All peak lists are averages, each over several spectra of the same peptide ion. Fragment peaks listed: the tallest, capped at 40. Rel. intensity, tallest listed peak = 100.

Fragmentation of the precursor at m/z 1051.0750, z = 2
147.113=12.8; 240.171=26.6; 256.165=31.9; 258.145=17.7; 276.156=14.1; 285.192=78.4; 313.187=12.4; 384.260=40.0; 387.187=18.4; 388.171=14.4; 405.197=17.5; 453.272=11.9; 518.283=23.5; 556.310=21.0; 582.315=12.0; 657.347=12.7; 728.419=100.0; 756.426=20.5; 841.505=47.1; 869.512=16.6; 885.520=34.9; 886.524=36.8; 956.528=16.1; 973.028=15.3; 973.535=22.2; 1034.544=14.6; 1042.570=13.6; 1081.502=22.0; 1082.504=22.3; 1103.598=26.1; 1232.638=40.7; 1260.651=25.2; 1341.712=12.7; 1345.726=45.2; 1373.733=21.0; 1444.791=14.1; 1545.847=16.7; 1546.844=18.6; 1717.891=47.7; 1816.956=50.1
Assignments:
- y6, 728.419
- b2, 285.192
- y16, 1816.956
- y15, 1717.891
- y7, 841.505
- y11, 1345.726
- y10, 1232.638
- b3, 384.260
- y9, 1103.598
- b11, 1260.651
- y4, 518.283
- y17(2+)+i, 973.535
- b5, 556.310
- b12, 1373.733
- b7, 756.426
- y13+i, 1546.844
- y3-H2O, 387.187
- y2-H2O, 258.145
- y3, 405.197
- y13, 1545.847
- b8, 869.512
- y8, 956.528
- y17(2+), 973.028
- y3-NH3, 388.171
- y2, 276.156
- y12, 1444.791
- precursor-NH3(2+), 1042.570
- y1, 147.113
- int(PLLEE), 582.315
- int(PLLE), 453.272
Proposed sequence: [Carbamidomethyl]-VKVGDTVIEFDLPLLEEK (fairly confident, 85%); or VK[Carbamidomethyl]VGDTVIEFDLPLLEEK (doubtful, 10%)
Too few site-determining ions to place the modification firmly.
Modified residues: carbamidomethylation on the N-terminus
Chemical formula: C96H157N21O31
Monoisotopic mass: 2100.1354 Da
Matched intensity: 79%
Bonds covered: 15 of 17
Protein: PTS system glucose-specific EIIA component (crr, P69783)
Residues: 114-131
Order taken from the database: G4-D5, P13-L14

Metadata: This one is from Escherichia coli. Fragmentation was done with HCD.